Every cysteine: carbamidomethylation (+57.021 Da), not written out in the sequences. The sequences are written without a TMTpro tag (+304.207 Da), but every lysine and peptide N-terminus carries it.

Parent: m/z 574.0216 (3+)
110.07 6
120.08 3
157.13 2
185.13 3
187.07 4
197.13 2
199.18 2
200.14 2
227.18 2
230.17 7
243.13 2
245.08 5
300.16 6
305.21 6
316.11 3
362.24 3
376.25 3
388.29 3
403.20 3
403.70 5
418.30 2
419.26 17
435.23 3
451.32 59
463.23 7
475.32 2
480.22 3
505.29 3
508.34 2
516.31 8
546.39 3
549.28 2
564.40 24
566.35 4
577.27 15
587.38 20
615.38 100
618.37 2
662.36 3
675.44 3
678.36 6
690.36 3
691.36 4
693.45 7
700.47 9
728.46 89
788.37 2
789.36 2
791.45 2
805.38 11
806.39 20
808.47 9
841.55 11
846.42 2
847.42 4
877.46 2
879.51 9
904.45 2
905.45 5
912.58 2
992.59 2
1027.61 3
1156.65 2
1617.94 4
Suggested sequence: GGPVILADEIK, very high
Mods: only the fixed ones; Chemical formula: C66[13C]14H136N14[15N]4O22; Calculated monoisotopic mass: 1719.0428 Da; Mass error: +0.1 ppm; Bonds covered: 10 of 10; Protein match: Arfaptin-1 (Arfip1, G5E8V9); Location: 108-118; Species: Mus musculus; Observed mass: 1719.043 Da; Stretches of unproven order: none
Ion assignments:
110.07 6 ?
120.08 3 ?
157.13 2 int. LA-CO
185.13 3 int. LA
187.07 4 int. AD
197.13 2 int. PV
199.18 2 int. IL-CO
200.14 2 ?
227.18 2 int. IL
230.17 7 ?
243.13 2 int. EI
245.08 5 int. DE
300.16 6 int. LAD
305.21 6 tag ion
316.11 3 int. ADE
362.24 3 b1
376.25 3 ?
388.29 3 ?
403.20 3 ?
403.70 5 ?
418.30 2 ?
419.26 17 b2
435.23 3 ?
451.32 59 y1
463.23 7 ?
475.32 2 ?
480.22 3 ?
505.29 3 ?
508.34 2 ?
516.31 8 b3
546.39 3 y2-H2O
549.28 2 ?
564.40 24 y2
566.35 4 ?
577.27 15 ?
587.38 20 a4
615.38 100 b4
618.37 2 ?
662.36 3 ?
675.44 3 y3-H2O
678.36 6 ?
690.36 3 ?
691.36 4 ?
693.45 7 y3
700.47 9 a5
728.46 89 b5
788.37 2 ?
789.36 2 ?
791.45 2 y4-NH3
805.38 11 ?
806.39 20 ?
808.47 9 y4
841.55 11 b6
846.42 2 ?
847.42 4 ?
877.46 2 ?
879.51 9 y5
904.45 2 ?
905.45 5 ?
912.58 2 b7
992.59 2 y6
1027.61 3 b8
1156.65 2 b9
1617.94 4 ?

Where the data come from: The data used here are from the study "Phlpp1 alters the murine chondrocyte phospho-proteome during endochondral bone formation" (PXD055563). Sample species: Mus musculus. Proteins were digested with trypsin. The instrument in this experiment was Orbitrap Fusion Lumos.